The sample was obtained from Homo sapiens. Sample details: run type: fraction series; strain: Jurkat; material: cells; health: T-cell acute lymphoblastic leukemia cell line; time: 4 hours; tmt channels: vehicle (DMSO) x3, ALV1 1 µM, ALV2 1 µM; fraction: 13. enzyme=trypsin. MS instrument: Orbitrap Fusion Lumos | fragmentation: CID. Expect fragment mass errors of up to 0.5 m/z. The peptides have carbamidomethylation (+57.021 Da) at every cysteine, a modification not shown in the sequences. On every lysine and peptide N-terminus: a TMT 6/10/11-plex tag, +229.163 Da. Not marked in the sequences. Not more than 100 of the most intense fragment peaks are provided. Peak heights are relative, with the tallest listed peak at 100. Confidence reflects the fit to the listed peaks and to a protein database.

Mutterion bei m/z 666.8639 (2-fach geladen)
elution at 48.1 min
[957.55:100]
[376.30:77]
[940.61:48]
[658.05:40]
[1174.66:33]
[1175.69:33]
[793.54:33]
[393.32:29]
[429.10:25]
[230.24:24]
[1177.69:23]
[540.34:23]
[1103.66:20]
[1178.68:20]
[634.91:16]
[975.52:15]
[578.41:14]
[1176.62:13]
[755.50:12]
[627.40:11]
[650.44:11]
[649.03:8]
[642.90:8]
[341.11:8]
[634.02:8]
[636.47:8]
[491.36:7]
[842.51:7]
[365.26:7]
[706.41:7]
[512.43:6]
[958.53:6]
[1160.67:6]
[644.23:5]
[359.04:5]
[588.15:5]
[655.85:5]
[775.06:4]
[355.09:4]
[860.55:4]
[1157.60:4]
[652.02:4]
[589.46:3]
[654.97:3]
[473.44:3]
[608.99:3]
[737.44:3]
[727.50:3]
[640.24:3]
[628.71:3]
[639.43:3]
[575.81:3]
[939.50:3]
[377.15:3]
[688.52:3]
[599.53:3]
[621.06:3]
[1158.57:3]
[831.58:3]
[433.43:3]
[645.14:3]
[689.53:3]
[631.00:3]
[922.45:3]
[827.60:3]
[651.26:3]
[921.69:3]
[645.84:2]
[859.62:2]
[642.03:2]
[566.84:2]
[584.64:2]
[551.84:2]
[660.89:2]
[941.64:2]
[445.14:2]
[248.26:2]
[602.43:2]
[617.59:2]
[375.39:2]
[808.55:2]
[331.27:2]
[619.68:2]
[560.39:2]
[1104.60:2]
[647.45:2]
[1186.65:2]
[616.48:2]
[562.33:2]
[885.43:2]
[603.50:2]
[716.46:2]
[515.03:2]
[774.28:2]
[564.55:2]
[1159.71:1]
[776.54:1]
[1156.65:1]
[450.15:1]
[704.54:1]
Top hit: YFSQSDK
Est. probability: 99%
Next best: n/a
Formula: C55[13C]8H95N11[15N]2O18; Bonds covered: 6 of 6; Protein match: Immunoglobulin iota chain (VPREB1, P12018); Residues whose order the peaks leave open: none
Fragment matches: a1 (365.26); y1 (376.30); y1 M+1 (377.15); b1 (393.32); y2-H2O (473.44); y2 (491.36); a2 (512.43); b2 (540.34); y3 (578.41); b3 (627.40); prec-H2O^2 (658.05); y4-H2O (688.52); y4 (706.41); a4 (727.50); b4-H2O (737.44); b4 (755.50); y5 (793.54); b5 (842.51); b6-H2O (939.50); y6 (940.61); y6 M+1 (941.64); b6 (957.55); b6 M+1 (958.53)